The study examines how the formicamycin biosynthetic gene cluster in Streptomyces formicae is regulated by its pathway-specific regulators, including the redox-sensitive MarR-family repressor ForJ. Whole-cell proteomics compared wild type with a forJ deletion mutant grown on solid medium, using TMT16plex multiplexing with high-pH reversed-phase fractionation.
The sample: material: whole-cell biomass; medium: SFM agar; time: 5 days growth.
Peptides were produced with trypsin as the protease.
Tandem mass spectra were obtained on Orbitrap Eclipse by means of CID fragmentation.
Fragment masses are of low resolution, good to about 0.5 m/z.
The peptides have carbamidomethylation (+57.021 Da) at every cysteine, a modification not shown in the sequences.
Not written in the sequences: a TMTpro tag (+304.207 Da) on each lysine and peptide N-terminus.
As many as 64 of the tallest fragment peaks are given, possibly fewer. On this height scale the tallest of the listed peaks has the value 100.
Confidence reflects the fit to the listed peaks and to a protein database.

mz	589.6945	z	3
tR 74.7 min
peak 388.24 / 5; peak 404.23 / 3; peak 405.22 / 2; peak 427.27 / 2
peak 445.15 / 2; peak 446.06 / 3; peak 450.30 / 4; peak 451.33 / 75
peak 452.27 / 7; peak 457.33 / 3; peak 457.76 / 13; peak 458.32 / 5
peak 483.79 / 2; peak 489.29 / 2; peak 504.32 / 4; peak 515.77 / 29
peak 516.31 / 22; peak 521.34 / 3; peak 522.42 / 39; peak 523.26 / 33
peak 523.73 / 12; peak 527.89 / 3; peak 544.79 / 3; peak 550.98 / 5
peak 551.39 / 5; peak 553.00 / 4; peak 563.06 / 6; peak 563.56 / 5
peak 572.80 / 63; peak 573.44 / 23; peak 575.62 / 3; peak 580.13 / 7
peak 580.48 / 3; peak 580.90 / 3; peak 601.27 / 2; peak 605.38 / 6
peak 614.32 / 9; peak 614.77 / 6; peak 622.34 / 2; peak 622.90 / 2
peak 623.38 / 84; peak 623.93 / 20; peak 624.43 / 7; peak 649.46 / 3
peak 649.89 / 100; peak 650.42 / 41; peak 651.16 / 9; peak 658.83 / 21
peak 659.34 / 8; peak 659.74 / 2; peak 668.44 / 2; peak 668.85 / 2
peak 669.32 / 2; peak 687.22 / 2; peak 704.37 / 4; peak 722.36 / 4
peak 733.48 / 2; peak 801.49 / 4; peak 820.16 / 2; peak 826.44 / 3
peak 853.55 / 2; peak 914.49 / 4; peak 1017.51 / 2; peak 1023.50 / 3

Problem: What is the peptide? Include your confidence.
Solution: {"SNVPVIMVTAK": "99%"}

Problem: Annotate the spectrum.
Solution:
m/z 451.33: y1
m/z 452.27: y1 isotope
m/z 457.76: b6 2+
m/z 489.29: b2-NH3
m/z 522.42: y2
m/z 523.73: b7 2+
m/z 572.80: b8 2+
m/z 614.32: b9-H2O 2+
m/z 623.38: y3
m/z 649.89: b10-H2O 2+
m/z 658.83: b10 2+
m/z 722.36: y4
m/z 801.49: b5
m/z 853.55: y5
m/z 914.49: b6

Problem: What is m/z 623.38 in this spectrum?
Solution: That peak, m/z 623.38, is y3: the last 3 residues (TAK), charge 1+.

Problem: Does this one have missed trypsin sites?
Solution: No.